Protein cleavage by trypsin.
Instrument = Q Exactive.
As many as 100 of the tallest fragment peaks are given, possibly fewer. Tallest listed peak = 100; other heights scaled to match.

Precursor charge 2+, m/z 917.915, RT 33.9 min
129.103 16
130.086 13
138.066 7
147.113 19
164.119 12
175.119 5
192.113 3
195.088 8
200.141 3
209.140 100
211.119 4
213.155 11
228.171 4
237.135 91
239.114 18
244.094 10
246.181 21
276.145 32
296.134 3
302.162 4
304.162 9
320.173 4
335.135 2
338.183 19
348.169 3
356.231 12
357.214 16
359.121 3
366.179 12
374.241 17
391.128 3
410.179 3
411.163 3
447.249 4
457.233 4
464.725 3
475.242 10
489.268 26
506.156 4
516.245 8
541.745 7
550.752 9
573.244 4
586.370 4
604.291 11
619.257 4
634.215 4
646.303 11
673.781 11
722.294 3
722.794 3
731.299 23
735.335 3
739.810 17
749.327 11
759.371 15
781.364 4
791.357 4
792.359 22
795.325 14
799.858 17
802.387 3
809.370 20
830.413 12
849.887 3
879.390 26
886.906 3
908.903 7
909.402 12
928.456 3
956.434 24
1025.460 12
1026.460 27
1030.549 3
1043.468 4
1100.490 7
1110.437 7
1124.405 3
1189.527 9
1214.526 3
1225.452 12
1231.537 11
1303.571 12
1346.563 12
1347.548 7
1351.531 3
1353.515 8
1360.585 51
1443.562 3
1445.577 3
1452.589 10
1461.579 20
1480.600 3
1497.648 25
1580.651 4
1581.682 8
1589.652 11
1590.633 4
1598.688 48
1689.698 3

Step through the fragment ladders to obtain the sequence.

With m/z 917.915 and charge 2+, the precursor has a neutral mass of 1833.815 Da.

y series, read from the C-terminus, starting from water plus a proton (19.018):
y1 147.113: +128.095 = K
y2 246.181: +99.068 = V
y3 374.241: +128.060 = Q
y4 489.268: +115.027 = D
y5 604.291: +115.023 = D
y6 735.335: +131.044 = M
y7 792.359: +57.024 = G
y8 879.390: +87.031 = S
y9 1026.460: +147.070 = F
y10 1189.527: +163.067 = Y
y11 1303.571: +114.044 = N
y12 1360.585: +57.014 = G
y13 1497.648: +137.063 = H
y14 1598.688: +101.040 = T
Between the last y ion and the whole peptide (MH+): 236.13 = a mass that would fit H + V

b-ion series, N-terminus onward, starting at 1.007 (a proton):
b2 237.135: +236.128 = a mass that would fit H + V
b3 338.183: +101.048 = T
b4 475.242: +137.059 = H
b6 646.303: +171.061 = a mass that would fit G + N
b7 809.370: +163.067 = Y
b8 956.434: +147.064 = F
b9 1043.468: +87.034 = S
b10 1100.490: +57.022 = G
b11 1231.537: +131.047 = M
b12 1346.563: +115.026 = D
b13 1461.579: +115.016 = D
b14 1589.652: +128.073 = Q
Spacing between the final b ion and MH+ minus water: 227.16 = a mass that would fit K + V

So far the sequence reads <236.128>THGNYFSGMDDQVK, with masses in place of the unread parts.

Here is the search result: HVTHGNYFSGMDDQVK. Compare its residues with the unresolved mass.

- HV: calculated 236.127, observed 236.128
Peptide mass: 1833.810 Da (calculated).

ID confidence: near certain
Fragment matches: 209.14 -> a2 | 237.14 -> b2 | 1360.59 -> y12 | 1598.69 -> y14 | 1026.46 -> y9 | 489.27 -> y4 | 879.39 -> y8 | 1497.65 -> y13 | 956.43 -> b8 | 731.30 -> b13++ | 792.36 -> y7 | 246.18 -> y2 | 809.37 -> b7 | 1461.58 -> b13 | 338.18 -> b3 | 147.11 -> y1 | 239.11 -> internal-TH | 374.24 -> y3 | 799.86 -> y14++ | 129.10 -> y1-H2O | 357.21 -> y3-NH3 | 795.33 -> b14++ | 130.09 -> y1-NH3 | 356.23 -> y3-H2O | 1346.56 -> b12 | 909.40 -> p-NH3++ | 1025.46 -> b9-H2O | 1303.57 -> y11 | 749.33 -> y13++ | 646.30 -> b6 | 1589.65 -> b14 | 604.29 -> y5 | 673.78 -> b12++ | 1231.54 -> b11 | 475.24 -> b4 | 244.09 -> internal-DQ | 550.75 -> b10++ | 1189.53 -> y10 | 195.09 -> internal-HG | 1581.68 -> y14-NH3 | 541.75 -> b10-H2O++ | 1100.49 -> b10 | 908.90 -> p-H2O++ | 1043.47 -> b9 | 447.25 -> a4 | 211.12 -> internal-TH-CO | 457.23 -> b4-H2O | 320.17 -> b3-H2O | 791.36 -> b7-H2O | 228.17 -> y2-H2O | 410.18 -> internal-THGN | 722.79 -> b13-NH3++ | 735.34 -> y6 | 1443.56 -> b13-H2O | 359.12 -> internal-DDQ | 391.13 -> internal-SGMD | 722.29 -> b13-H2O++ | 296.13 -> internal-THG | 335.14 -> internal-GNY